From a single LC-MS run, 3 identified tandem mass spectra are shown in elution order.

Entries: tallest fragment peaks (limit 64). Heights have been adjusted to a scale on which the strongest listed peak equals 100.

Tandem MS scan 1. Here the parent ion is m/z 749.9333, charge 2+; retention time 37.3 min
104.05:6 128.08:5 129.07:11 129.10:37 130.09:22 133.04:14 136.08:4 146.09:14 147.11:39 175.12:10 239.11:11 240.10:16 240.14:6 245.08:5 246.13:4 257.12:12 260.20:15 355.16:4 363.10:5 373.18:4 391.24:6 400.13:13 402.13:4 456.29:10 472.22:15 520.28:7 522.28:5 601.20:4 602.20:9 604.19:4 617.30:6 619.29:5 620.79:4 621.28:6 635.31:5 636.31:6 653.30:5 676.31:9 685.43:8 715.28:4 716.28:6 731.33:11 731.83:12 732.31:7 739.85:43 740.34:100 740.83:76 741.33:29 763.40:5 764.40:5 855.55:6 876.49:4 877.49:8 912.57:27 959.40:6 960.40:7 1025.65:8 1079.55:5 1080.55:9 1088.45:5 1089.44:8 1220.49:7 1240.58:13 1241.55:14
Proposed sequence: EKDTLGGITKPAIR
Match probability: 90%
Modifications: none; Precursor mass error: +0.4 ppm; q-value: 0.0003; Protein match: Histone H4 (GL50803_00135002, A8BUJ9); Protein's organism: Giardia intestinalis; Residues the ladder does not order: E1-D3, G7-I8, T9-K10, P11-I13
Fragment matches: y(9) 912.57 | y(4) 456.29 | y(1) 175.12 | y(10) 1025.65 | y(6) 685.43 | y(8) 855.55 | b(2)-H2O 240.14 | b(10)++ 522.28 | b(3)-H2O 355.16 | b(3) 373.18

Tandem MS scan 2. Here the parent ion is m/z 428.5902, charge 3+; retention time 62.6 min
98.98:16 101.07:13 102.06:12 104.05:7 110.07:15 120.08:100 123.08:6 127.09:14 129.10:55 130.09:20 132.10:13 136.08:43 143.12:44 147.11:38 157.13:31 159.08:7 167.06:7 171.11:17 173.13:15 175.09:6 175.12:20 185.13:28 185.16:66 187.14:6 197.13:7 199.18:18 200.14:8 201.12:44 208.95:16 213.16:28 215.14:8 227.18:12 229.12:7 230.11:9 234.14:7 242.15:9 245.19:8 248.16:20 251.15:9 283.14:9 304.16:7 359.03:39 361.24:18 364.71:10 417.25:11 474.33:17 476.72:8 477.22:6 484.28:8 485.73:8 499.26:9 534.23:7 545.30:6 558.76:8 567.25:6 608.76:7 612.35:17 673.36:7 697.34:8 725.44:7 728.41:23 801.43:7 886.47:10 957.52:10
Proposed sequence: DLKPENILLTK
Match probability: 95%
Modifications: none; Precursor mass error: -0.7 ppm; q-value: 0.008; Protein match: Kinase, CAMK CAMKL (GL50803_0014364, A8BIZ4); Protein's organism: Giardia intestinalis; Residues the ladder does not order: D1-L2, K3-N6
Fragment matches: y(1)-H2O 129.10 | a(2) 201.12 | y(1) 147.11 | y(1)-NH3 130.09 | y(2) 248.16 | y(3) 361.24 | y(4) 474.33 | imm(E) 102.06 | b(6) 697.34 | b(2) 229.12

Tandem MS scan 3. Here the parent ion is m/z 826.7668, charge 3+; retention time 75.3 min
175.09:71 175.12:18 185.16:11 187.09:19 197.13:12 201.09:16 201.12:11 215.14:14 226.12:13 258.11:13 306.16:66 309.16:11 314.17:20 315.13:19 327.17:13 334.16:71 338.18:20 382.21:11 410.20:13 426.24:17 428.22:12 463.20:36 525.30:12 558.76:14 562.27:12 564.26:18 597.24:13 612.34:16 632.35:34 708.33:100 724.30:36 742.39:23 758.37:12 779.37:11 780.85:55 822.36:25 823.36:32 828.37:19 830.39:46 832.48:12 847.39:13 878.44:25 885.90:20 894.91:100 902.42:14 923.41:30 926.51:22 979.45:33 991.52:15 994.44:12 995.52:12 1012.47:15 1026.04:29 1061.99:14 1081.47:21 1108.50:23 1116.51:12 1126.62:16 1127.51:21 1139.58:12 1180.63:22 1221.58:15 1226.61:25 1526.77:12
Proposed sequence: QEGLPTQVVGDDLTVSQVSHIQK
Match probability: 90%
Modifications: none; Precursor mass error: +1.0 ppm; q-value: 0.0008; Protein match: phosphopyruvate hydratase (GL50803_0011118, E2RTS6); Protein's organism: Giardia intestinalis; Residues the ladder does not order: Q1-E2, P5-V9, G10-L13, T14-V15, S16-V18, H20-K23
Fragment matches: y(19)++ 1026.04 | y(8) 926.51 | b(3) 315.13 | y(10) 1126.62 | y(5) 612.34 | b(12)-H2O 1221.58 | b(10)-H2O 991.52 | b(2) 258.11 | b(4)-H2O 410.20 | y(14) 1526.77 | b(4) 428.22 | y(4) 525.30

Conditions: This one is from Giardia lamblia ATCC 50803. Recorded for this sample: material: trophozoite cells; medium: TYI-S-33; strain: WB-C6; genotype: parental, metronidazole sensitive. The peptides result from digestion with trypsin. The measurements used Q Exactive Plus as the mass spectrometer and HCD for fragmentation.